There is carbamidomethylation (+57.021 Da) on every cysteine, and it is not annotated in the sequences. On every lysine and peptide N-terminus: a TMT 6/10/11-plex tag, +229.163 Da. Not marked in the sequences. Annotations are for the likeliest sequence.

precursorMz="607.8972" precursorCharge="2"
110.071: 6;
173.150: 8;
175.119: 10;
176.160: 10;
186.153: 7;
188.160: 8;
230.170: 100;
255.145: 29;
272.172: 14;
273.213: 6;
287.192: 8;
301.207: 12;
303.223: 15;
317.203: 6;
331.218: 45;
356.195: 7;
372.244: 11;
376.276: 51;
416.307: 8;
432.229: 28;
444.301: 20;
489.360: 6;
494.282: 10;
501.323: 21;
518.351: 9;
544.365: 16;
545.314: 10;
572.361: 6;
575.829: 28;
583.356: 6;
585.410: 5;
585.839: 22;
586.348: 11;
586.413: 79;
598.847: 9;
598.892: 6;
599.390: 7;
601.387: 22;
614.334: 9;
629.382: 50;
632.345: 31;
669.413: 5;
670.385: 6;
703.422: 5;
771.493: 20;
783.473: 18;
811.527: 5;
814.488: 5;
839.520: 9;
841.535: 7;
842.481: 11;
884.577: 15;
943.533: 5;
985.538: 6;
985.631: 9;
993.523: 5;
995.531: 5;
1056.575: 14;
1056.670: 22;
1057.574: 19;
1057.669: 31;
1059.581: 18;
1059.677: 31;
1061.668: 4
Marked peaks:
376.276,y1
489.360,y2
586.413,y3
771.493,y5
884.577,y6
331.218,b1
444.301,b2
501.323,b3
629.382,b4
839.520,b6
303.223,a1
416.307,a2
601.387,a4
811.527,a6
598.892,precursor-H2O^2
599.390,precursor-NH3^2
230.170,intact tag
Putative peptide: TLGQPIK, confident, 99%
Elemental formula: C50[13C]8H101N11[15N]2O14
Monoisotopic mass: 1213.7800 Da
Mass error: -0.1 ppm
Bonds covered: 6 of 6
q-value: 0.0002
Protein's organism: Rattus norvegicus
Neutral mass: 1213.780 Da

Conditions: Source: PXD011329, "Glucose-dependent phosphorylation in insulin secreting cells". The sample was obtained from Rattus norvegicus. Recorded for this sample: strain: INS-1E; material: cell lysate; medium: Krebs-Ringer bicarbonate HEPES buffer; multiplexed conditions: high glucose 16.7 mM and low glucose 2.5 mM at 5, 30 and 60 min. Enzyme used for proteolysis: trypsin. Instrument: LTQ Orbitrap Elite.